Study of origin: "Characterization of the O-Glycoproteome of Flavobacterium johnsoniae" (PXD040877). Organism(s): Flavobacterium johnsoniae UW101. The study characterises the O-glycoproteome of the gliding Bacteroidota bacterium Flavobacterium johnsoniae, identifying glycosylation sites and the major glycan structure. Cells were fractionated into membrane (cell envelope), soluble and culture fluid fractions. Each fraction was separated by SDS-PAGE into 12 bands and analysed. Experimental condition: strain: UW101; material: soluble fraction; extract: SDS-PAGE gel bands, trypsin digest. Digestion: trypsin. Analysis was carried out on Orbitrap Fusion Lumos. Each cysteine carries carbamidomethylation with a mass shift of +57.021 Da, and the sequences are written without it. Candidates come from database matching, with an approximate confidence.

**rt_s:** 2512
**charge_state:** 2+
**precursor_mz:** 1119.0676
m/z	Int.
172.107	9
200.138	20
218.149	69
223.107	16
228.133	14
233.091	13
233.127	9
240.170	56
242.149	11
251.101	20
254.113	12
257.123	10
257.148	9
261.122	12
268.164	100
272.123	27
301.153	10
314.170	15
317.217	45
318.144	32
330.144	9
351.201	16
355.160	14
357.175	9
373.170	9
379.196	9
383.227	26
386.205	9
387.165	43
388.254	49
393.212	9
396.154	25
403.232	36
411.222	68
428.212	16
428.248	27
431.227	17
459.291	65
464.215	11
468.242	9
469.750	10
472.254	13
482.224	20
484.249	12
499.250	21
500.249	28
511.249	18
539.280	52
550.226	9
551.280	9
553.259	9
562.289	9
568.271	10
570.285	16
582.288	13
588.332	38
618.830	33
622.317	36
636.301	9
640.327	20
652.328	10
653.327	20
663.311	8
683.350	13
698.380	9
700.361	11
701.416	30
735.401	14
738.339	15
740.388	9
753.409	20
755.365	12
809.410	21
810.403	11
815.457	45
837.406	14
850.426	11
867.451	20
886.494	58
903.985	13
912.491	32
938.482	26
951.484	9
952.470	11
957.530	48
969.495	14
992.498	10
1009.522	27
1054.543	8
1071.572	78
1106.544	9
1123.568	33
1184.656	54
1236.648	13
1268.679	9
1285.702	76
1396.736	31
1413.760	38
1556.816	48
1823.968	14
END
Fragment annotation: 218.149: y(2) +AK | 317.217: y(3) +V | 388.254: y(4) +A | 459.291: y(5) +A | 588.332: y(6) +E | 701.416: y(7) +L | 815.457: y(8) +N | 886.494: y(9) +A | 957.530: y(10) +A | 1071.572: y(11) +N | 1184.656: y(12) +L | 1285.702: y(13) +T | 1413.760: y(14) +Q | 1556.816: y(15) +E[Methyl] | 1823.968: y(18) +PGI | 912.491: y(18)²⁺ | 251.101: b(2) +YS | 200.138: y(2)-H2O | 1054.543: y(11)-NH3 | 1268.679: y(13)-NH3 | 1396.736: y(14)-NH3 | 698.380: y(14)-H2O²⁺ | 903.985: y(18)-NH3²⁺ | 233.091: b(2)-H2O | 396.154: b(3)-H2O | 550.226: b(5)-H2O | 663.311: b(6)-H2O | 223.107: a(2) | 228.133: int LN | 233.127: int YP-CO | 242.149: int AAV | 254.113: int E[Methyl]Q-H2O | 257.123: int NAA | 257.148: int IE[Methyl] | 261.122: int YP | 268.164: int PGI | 272.123: int E[Methyl]Q | 314.170: int GIE[Methyl] | 318.144: int YPG | 355.160: int E[Methyl]QT-H2O | 357.175: int NLE | 373.170: int E[Methyl]QT | 411.222: int PGIE[Methyl] | 428.212: int ANLE | 431.227: int YPGI | 539.280: int PGIE[Methyl]Q | 640.327: int PGIE[Methyl]QT
First choice: YSYPGIE[Methyl]QTLNAANLEAAVAK
Posterior probability: 0.90
Formula: C100H157N25O33
Theoretical neutral mass: 2236.1376 Da
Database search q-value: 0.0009
From protein: RagB/SusD domain protein (Fjoh_0404, A5FMX2)
Location: 453-473
Species: Flavobacterium johnsoniae
Neutral mass: 2236.121 Da
Residues whose order the peaks leave open: Y1-S2, P4-I6, A20-K21